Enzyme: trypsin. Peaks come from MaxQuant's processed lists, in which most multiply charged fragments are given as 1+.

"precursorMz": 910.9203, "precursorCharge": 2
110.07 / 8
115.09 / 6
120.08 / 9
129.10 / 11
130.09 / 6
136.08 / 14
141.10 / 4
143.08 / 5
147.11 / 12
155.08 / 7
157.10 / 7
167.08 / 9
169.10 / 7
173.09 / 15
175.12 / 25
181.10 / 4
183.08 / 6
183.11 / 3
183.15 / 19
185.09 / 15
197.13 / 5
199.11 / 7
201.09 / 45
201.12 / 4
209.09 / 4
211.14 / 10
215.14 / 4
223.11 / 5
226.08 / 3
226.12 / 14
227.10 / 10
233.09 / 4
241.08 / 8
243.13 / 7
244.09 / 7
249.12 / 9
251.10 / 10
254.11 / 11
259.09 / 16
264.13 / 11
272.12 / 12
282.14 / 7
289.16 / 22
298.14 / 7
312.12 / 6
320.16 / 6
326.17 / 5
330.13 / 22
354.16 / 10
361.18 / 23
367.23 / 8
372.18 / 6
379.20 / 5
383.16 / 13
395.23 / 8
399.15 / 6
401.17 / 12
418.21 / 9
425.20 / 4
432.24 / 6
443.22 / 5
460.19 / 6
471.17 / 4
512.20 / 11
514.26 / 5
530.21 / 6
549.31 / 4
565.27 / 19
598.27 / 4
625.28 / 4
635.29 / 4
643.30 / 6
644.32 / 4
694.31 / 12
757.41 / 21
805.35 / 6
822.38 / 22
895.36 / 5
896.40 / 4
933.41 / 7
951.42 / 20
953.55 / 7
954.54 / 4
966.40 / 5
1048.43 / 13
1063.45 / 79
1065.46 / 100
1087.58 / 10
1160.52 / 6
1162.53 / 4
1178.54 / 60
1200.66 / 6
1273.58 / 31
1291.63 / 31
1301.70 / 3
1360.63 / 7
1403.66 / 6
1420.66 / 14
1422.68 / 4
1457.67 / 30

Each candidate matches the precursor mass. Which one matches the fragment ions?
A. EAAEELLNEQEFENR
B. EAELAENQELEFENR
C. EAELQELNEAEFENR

Option A: EAAEELLNEQEFENR. The number of matched b and y ions is 16 for A, 12 for B and 9 for C.

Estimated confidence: near certain, 99%
Peak annotations:
y1: 175.12
y2: 289.16
y3: 418.21
y4: 565.27
y5: 694.31
y6: 822.38
y7: 951.42
y8: 1065.46
y9: 1178.54
y10: 1291.63
y11: 1420.66
b2: 201.09
b3: 272.12
b4: 401.17
b5: 530.21
b6: 643.30
y6-NH3: 805.35
y7-H2O: 933.41
y8-NH3: 1048.43
b2-H2O: 183.08
b3-H2O: 254.11
b4-H2O: 383.16
b5-H2O: 512.20
b6-H2O: 625.28
a2: 173.09
AA-CO internal: 115.09
AA internal: 143.08
EL-CO internal: 215.14
NE-H2O internal: 226.08
EE-H2O internal: 241.08
EL internal: 243.13
NE internal: 244.09
EE internal: 259.09
AEE-H2O internal: 312.12
AEE internal: 330.13
EEL-H2O internal: 354.16
EEL internal: 372.18
AEEL internal: 443.22
F immonium: 120.08